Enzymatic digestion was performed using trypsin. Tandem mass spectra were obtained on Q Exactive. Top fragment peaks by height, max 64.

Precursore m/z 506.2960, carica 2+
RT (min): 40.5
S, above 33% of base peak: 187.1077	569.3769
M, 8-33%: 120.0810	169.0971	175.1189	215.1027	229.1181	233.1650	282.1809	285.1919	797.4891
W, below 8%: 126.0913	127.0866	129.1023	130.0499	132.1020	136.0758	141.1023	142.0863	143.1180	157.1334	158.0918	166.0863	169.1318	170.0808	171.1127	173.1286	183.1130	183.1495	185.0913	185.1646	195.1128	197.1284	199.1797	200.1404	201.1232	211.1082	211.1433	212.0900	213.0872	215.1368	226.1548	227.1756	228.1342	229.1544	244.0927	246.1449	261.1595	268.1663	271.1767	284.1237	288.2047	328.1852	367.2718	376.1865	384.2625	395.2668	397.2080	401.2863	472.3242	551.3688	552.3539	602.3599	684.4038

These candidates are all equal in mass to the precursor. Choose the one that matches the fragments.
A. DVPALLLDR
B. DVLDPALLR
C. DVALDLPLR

DVLDPALLR, candidate B.

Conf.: 0.99
Ions assigned: 141.10 int PA-CO, 158.09 y(1)-NH3+, 169.10 int PA, 175.12 y(1)+, 185.09 int DP-CO, 187.11 a(2)+, 199.18 int LL-CO, 201.12 int LD-CO, 213.09 int DP, 215.10 b(2)+, 227.18 int LL, 229.12 int LD, 271.18 y(2)-NH3+, 282.18 int PAL, 284.12 int DPA, 285.19 y(5)++, 288.20 y(2)+, 328.19 b(3)+, 384.26 y(3)-NH3+, 395.27 int PALL, 397.21 int LDPA, 401.29 y(3)+, 472.32 y(4)+, 552.35 y(5)-NH3+, 569.38 y(5)+, 684.40 y(6)+, 797.49 y(7)+